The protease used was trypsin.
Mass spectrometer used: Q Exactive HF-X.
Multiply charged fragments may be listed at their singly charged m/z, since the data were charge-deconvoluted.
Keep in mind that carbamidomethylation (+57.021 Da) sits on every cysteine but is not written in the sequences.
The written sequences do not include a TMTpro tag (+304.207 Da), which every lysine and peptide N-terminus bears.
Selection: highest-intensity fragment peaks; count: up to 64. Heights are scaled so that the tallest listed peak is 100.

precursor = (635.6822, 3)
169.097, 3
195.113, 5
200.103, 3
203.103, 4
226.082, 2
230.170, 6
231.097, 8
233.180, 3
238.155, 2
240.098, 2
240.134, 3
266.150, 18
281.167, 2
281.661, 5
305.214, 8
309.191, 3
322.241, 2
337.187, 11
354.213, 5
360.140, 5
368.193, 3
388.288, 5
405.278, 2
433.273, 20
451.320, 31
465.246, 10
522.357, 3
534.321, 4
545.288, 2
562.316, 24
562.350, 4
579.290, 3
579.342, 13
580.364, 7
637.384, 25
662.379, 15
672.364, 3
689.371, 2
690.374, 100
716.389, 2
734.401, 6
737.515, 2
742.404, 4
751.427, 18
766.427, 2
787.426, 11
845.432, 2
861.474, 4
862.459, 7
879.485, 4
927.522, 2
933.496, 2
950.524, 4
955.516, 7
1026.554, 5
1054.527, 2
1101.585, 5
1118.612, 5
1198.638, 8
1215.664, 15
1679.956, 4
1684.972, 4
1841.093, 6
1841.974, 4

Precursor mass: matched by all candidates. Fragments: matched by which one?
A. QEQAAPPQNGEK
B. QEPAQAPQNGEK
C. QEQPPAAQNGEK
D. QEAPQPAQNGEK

C, peptide QEQPPAAQNGEK.

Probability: 0.99
Identified fragments: 169.10 int PA, 195.11 int PP, 200.10 int AQ, 240.13 int PAA, 266.15 int PPA, 305.21 tag ion, 337.19 int PPAA, 368.19 int PAAQ, 405.28 a1+, 433.27 b1+, 451.32 y1+, 465.25 int PPAAQ, 534.32 a2+, 545.29 b2-NH3+, 562.32 b2+, 562.35 y2-H2O+, 579.29 int PPAAQN, 580.36 y2+, 637.38 y3+, 662.38 a3+, 672.36 y10++, 690.37 b3+, 734.40 y4-NH3+, 751.43 y4+, 787.43 b4+, 861.47 y5-H2O+, 862.46 y5-NH3+, 879.49 y5+, 927.52 a6+, 933.50 y6-NH3+, 950.52 y6+, 955.52 b6+, 1026.55 b7+, 1101.59 y8-NH3+, 1118.61 y8+, 1198.64 y9-NH3+, 1215.66 y9+